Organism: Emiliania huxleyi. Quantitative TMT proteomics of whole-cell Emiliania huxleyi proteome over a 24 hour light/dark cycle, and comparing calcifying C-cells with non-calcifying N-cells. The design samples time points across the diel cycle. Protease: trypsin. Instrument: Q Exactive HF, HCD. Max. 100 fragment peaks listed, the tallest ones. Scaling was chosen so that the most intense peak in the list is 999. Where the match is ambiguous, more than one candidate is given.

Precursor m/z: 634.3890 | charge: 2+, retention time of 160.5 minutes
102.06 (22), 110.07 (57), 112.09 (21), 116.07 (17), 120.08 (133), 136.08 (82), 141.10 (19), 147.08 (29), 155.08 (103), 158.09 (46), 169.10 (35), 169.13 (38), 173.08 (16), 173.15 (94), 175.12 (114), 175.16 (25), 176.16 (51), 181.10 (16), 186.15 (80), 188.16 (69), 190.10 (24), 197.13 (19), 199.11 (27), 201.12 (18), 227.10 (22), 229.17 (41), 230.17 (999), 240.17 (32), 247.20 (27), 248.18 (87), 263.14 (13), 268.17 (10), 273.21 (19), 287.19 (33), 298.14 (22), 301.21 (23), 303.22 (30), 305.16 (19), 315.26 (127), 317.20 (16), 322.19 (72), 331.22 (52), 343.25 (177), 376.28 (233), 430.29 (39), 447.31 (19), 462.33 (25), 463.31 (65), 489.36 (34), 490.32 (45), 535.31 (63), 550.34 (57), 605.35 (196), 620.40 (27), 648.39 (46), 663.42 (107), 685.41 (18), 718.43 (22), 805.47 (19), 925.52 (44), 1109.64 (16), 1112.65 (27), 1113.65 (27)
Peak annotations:
y1 +K(tmt): 376.28
y2 +S: 463.31
y3 +S: 550.34
y4 +L: 663.42
y6 +FD: 925.52
b1 +(tmt)-L: 343.25
b2 +F: 490.32
b3 +D: 605.35
b4 +L: 718.43
b5 +S: 805.47
a1: 315.26
a2: 462.33
immonium F: 120.08
whole tag: 230.17
Ranking:
#1 (tmt)-LFDLSSK(tmt) (99%)
Mods: a TMT 6/10/11-plex tag on the N-terminus and a TMT 6/10/11-plex tag on K7
Formula: C53[13C]8H100N10[15N]2O16
Theoretical neutral mass: 1266.7589 Da
Precursor mass error: +3.6 ppm
Explained intensity: 55%
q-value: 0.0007
Precursor neutral mass: 1266.763 Da
Order not shown by the fragments: none